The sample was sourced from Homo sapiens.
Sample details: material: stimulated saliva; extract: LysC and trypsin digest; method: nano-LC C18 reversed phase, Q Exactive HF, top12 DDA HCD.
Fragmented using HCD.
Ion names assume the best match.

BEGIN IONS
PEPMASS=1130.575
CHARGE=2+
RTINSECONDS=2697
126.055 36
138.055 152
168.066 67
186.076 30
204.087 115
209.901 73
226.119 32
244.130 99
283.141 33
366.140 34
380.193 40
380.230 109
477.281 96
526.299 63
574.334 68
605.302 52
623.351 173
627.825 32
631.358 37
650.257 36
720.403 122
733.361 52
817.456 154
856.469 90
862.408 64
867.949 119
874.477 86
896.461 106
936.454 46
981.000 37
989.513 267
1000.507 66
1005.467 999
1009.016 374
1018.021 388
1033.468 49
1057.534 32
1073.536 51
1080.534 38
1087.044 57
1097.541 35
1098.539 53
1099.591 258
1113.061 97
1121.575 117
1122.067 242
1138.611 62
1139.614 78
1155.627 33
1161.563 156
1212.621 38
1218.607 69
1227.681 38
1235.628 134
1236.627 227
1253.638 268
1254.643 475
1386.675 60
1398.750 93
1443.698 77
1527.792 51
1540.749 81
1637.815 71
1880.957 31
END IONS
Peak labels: {"b2": 226.119, "y2": 244.130, "b3": 283.141, "b4": 380.193, "internal PPGK": 380.230, "internal PPPGK": 477.281, "y5": 526.299, "internal PPPPGK": 574.334, "b6": 605.302, "y6": 623.351, "y7": 720.403, "b7": 733.361, "y8": 817.456, "b8": 862.408, "y9": 874.477, "b19-NH3^2": 936.454, "y19-NH3^2": 981.000, "y19^2": 989.513, "b20-NH3^2": 1000.507, "b20^2": 1009.016, "y20^2": 1018.021, "b10": 1033.468, "b21^2": 1057.534, "y21-NH3^2": 1073.536, "y11": 1099.591, "p-H2O^2": 1121.575, "p-NH3^2": 1122.067, "b11": 1161.563, "y12": 1227.681, "b13": 1386.675, "y14": 1398.750, "b14": 1443.698, "y15": 1527.792, "b15": 1540.749, "b16": 1637.815, "y18": 1880.957}
Putative peptide: PQGPPQQEGNKPQGPPPPGKPQ
Confidence in the match: very high, 99%
Not ruled out: n/a
Modifications: none; Molecular formula: C99H154N30O31; Theoretical neutral mass: 2259.1396 Da; Share of listed intensity explained: 52%; Protein match: Basic salivary proline-rich protein 4 (PRB4, P10163); Residues: 246-267; Organism: Homo sapiens; Precursor neutral mass: 2259.135 Da; Residues whose order the peaks leave open: P1-Q2, P5-Q6, G9-N10, P12-Q13, P18-K20